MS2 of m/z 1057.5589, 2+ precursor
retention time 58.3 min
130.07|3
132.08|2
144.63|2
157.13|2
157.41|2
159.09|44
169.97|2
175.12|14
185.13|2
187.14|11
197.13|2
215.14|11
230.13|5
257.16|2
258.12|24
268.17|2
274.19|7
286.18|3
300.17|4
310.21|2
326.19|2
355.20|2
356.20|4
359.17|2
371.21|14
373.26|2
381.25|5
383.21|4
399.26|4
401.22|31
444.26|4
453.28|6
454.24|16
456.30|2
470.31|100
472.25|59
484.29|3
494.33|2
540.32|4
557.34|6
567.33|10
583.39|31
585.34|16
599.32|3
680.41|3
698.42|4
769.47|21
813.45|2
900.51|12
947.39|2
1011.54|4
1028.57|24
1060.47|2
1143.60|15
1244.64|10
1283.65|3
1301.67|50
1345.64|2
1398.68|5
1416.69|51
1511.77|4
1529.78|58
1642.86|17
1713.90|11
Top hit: TLWAILDGTDQMWLPVVR (confident, 99%)
Formula: C98H152N24O26S
Calculated monoisotopic mass: 2113.1030 Da
Mass error: +0.1 ppm
Explained intensity: 93%
Cleavages seen: 16 of 17
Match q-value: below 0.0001
Order taken from the database: T1-L2
Assignments: 157.13 -> internal AI-CO | 159.09 -> imm W | 175.12 -> y1 | 185.13 -> internal AI | 187.14 -> a2 | 197.13 -> b2-H2O | 215.14 -> b2 | 230.13 -> internal WA-CO | 257.16 -> y2-NH3 | 258.12 -> internal WA | 274.19 -> y2 | 300.17 -> internal LW | 310.21 -> internal LPV | 371.21 -> internal LWA | 373.26 -> y3 | 383.21 -> b3-H2O | 401.22 -> b3 | 444.26 -> a4 | 453.28 -> y4-NH3 | 454.24 -> b4-H2O | 470.31 -> y4 | 472.25 -> b4 | 484.29 -> internal LWAI | 557.34 -> a5 | 567.33 -> b5-H2O | 583.39 -> y5 | 585.34 -> b5 | 680.41 -> b6-H2O | 698.42 -> b6 | 769.47 -> y6 | 813.45 -> b7 | 900.51 -> y7 | 1011.54 -> y8-NH3 | 1028.57 -> y8 | 1143.60 -> y9 | 1244.64 -> y10 | 1283.65 -> y11-H2O | 1301.67 -> y11 | 1345.64 -> b12 | 1398.68 -> y12-H2O | 1416.69 -> y12 | 1511.77 -> y13-H2O | 1529.78 -> y13 | 1642.86 -> y14 | 1713.90 -> y15

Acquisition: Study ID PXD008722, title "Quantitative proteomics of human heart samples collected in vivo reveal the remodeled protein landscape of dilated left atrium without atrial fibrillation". Species: Homo sapiens. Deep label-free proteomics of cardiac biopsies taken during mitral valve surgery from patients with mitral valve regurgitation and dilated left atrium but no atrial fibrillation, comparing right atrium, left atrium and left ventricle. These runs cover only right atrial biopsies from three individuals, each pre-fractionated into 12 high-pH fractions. Sample conditions: material: right atrium biopsy; clinical group: mitral valve regurgitation; fraction: 6. The protease used was trypsin. The spectra come from Q Exactive, and fragmentation was by HCD.